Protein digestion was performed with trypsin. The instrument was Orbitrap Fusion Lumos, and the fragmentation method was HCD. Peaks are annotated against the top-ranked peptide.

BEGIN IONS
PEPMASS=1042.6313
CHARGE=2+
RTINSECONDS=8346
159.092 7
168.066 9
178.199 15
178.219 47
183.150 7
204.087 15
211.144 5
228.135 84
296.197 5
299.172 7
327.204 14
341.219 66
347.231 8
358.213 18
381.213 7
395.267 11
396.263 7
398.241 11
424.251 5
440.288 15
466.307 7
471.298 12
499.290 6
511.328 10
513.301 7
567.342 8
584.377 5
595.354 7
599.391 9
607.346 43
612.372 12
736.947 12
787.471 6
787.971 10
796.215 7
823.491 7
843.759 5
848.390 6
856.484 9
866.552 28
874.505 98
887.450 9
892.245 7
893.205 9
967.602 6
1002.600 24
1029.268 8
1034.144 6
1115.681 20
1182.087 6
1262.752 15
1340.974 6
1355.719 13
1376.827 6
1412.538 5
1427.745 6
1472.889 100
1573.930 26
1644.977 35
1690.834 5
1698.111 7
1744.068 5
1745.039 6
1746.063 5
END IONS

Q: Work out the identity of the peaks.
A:
347.231: y3
607.346: y5
874.505: y8
1002.600: y9
1115.681: y10
1262.752: y11
1472.889: y13
736.947: y13²⁺
1573.930: y14
787.471: y14²⁺
1644.977: y15
228.135: b2
341.219: b3
440.288: b4
511.328: b5
612.372: b6
584.377: a6
183.150: PL-CO internal
211.144: PL internal
327.204: NLV internal
358.213: PLF internal
396.263: LKPG internal
398.241: NLVA internal
471.298: PLFL internal
599.391: PLFLK internal
787.971: y14²⁺ iso1

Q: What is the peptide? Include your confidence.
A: LNLVATPLFLKPGIPYSIK, probability 0.99